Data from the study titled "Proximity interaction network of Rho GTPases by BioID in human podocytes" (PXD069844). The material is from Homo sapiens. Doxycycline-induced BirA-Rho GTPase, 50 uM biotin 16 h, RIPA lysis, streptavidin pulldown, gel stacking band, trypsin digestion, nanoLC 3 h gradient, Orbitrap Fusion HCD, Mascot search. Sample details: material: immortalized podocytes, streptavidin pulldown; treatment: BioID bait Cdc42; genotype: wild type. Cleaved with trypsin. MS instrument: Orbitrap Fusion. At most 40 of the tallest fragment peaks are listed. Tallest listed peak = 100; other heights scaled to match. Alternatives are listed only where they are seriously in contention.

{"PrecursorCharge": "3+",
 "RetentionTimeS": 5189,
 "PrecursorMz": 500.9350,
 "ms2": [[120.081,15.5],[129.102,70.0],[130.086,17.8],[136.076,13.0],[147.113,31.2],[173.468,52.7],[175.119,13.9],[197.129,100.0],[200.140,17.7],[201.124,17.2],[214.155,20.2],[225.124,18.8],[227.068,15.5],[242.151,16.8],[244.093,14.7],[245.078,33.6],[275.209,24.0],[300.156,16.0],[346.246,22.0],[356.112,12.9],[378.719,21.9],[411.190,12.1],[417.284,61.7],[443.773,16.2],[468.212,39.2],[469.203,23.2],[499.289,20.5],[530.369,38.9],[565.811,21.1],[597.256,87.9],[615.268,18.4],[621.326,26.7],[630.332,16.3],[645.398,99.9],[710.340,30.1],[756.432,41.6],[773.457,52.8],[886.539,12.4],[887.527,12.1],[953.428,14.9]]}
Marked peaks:
147.113 y1 +K
275.209 y2 +K
346.246 y3 +A
417.284 y4 +A
530.369 y5 +L
645.398 y6 +D
773.457 y7 +Q
886.539 y8 +L
443.773 y8(2+)
565.811 y10(2+) +DE
630.332 y11(2+) +E
242.151 b2 +QL
615.268 b5 +EDE
129.102 y1-18
130.086 y1-17
756.432 y7-17
378.719 y7-17(2+)
499.289 y9-18(2+)
621.326 y11-18(2+)
225.124 b2-17
468.212 b4-18
597.256 b5-18
710.340 b6-18
953.428 b8-18
214.155 a2
200.140 AK internal
227.068 ED-18 internal
244.093 QD internal
245.078 ED internal
300.156 DLA internal
Proposed sequence: QLEDELQDLAAKK
Confidence: 0.99
Mods: none
Precursor error: +0.0 ppm
Share of listed intensity explained: 77%
Bonds covered: 10 of 12
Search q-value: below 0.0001
Source protein: Serine/threonine-protein kinase MRCK beta (CDC42BPB, Q9Y5S2)
Species: Homo sapiens
Precursor neutral mass: 1499.783 Da